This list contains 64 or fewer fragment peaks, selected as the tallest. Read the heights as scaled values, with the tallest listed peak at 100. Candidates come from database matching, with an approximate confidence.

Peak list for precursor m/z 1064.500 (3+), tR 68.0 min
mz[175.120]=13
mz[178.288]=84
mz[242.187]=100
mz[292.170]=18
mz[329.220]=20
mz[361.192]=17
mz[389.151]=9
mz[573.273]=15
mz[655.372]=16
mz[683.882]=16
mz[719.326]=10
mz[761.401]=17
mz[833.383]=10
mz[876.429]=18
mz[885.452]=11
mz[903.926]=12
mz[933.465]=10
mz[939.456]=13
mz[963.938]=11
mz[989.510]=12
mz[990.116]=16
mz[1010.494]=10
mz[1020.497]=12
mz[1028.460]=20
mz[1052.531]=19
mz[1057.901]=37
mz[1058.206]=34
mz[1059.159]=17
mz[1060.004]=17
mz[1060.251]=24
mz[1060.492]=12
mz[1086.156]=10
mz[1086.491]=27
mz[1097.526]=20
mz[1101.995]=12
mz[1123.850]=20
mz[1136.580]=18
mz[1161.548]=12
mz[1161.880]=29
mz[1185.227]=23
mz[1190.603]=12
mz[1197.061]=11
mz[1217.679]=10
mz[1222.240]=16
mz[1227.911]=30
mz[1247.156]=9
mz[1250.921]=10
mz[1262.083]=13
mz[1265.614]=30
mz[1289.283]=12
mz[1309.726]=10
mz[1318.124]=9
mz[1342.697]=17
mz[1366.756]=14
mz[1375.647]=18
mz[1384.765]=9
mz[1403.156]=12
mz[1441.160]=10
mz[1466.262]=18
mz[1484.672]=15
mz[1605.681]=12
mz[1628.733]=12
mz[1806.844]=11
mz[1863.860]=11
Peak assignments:
175.12  y(1)
761.40  y(7)
876.43  y(8)
989.51  y(9)
1136.58  y(10)
1265.61  y(11)
1403.16  y(24)++
719.33  b(13)++
833.38  b(15)++
963.94  b(17)++
1028.46  b(18)++
1102.00  b(19)++
1161.55  y(20)-H2O++
Suggested sequence: DGTINVDHGYVHEIDNFEFIDGVIDAMR
Chance of being right: 90%
Modifications: none
Monoisotopic mass: 3190.4666 Da
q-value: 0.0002
Source protein: D-glycero-beta-D-manno-heptose-1,7-bisphosphate 7-phosphatase (gmhB, P63229)
Taxon: Escherichia coli

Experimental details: Organism: Escherichia coli. Proteins were proteolysed with trypsin. Precursors were fragmented using HCD; instrument: Orbitrap Fusion Lumos.